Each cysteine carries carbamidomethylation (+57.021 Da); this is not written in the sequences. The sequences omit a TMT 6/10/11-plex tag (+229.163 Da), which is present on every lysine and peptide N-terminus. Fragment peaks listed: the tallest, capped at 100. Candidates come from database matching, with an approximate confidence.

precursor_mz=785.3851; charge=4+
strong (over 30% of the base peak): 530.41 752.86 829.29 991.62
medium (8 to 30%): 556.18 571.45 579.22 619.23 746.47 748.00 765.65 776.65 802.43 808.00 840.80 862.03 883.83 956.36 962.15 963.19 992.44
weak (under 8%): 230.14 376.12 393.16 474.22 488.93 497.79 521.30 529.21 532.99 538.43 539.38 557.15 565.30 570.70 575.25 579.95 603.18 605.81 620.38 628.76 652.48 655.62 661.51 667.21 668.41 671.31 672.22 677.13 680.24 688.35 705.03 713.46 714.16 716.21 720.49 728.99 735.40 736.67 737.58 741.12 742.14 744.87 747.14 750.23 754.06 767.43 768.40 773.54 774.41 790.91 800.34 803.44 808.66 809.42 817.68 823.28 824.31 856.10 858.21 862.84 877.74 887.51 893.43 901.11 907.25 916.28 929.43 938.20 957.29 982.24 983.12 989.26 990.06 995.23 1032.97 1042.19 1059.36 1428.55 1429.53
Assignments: 556.18 = y4 | 671.31 = y5 | 800.34 = y6 | 929.43 = y7 | 1428.55 = y12 | 893.43 = y13 2+ | 840.80 = y19 3+ | 883.83 = y20 3+ | 393.16 = b1 | 619.23 = b3 | 862.03 = b18 3+ | 802.43 = b5-H2O | 530.41 = b7-H3PO4 2+ | 748.00 = b16-H3PO4 3+ | 829.29 = b18-H3PO4 3+ | 956.36 = b21-H3PO4 3+ | 991.62 = y15 2+ or b13 2+ | 557.15 = y4 isotope | 620.38 = b3 isotope | 803.44 = b5-H2O isotope | 1429.53 = y12 isotope
Sequence: YPESNRT[Phospho]PVKPSSVEEEDSFFR
Confidence in the match: highly likely, 90%
Other candidates: YPES[Phospho]NRTPVKPSSVEEEDSFFR (less likely, 5%)
Localization is not certain.
Modifications: phosphorylation on T7 | Elemental formula: C130[13C]8H211N32[15N]2O47P | Bonds covered: 9 of 21 | From protein: AF4/FMR2 family member 4 (AFF4, Q9UHB7) | Location: 668-689 | Organism: Homo sapiens | Measured neutral mass: 3137.511 Da | Order not shown by the fragments: S4-V9, P11-E15, S19-R22

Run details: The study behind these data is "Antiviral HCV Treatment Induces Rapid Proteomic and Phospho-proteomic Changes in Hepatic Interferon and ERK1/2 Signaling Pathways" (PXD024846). The material is from Homo sapiens. Source instrument: Orbitrap Fusion. Fragment tolerance: 0.5 m/z.